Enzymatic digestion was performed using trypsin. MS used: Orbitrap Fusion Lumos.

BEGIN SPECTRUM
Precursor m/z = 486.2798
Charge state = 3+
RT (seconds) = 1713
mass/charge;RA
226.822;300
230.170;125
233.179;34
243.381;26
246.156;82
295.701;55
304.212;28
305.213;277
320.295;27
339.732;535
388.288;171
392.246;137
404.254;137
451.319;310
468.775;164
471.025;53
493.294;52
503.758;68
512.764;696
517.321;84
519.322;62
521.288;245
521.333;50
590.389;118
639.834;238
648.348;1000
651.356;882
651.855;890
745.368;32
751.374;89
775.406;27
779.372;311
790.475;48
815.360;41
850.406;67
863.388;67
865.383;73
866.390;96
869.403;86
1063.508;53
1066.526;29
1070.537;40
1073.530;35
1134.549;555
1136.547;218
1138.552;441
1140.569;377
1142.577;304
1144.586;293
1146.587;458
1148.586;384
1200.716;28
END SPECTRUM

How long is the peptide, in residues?
7 amino acid residues.

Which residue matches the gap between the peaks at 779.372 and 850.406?
Between the peaks lies a gap of 71.034, matching alanine (A), for which the residue mass is 71.037.

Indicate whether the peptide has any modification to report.
Yes, namely a TMTpro tag on the N-terminus and a TMTpro tag on K7.

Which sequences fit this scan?
1. (+304.21)-SEEEARK(+304.21) [0.99]

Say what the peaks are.
y(2)-NH3(2+) 295.70
y(2)(2+) 304.21
intact tag 305.21
y(3)(2+) 339.73
b(1) 392.25
y(4)(2+) 404.25
y(1) 451.32
y(5)(2+) 468.78
a(2) 493.29
b(6)(2+) 503.76
b(2) 521.29
y(2)-NH3 590.39
a(4) 751.37
b(4) 779.37
y(4)-NH3 790.48
b(5) 850.41

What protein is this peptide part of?
Uncharacterized protein (Bd1894, Q6MLW0), residues 46 to 52.

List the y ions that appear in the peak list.
y1, y2, y3, y4 and y5.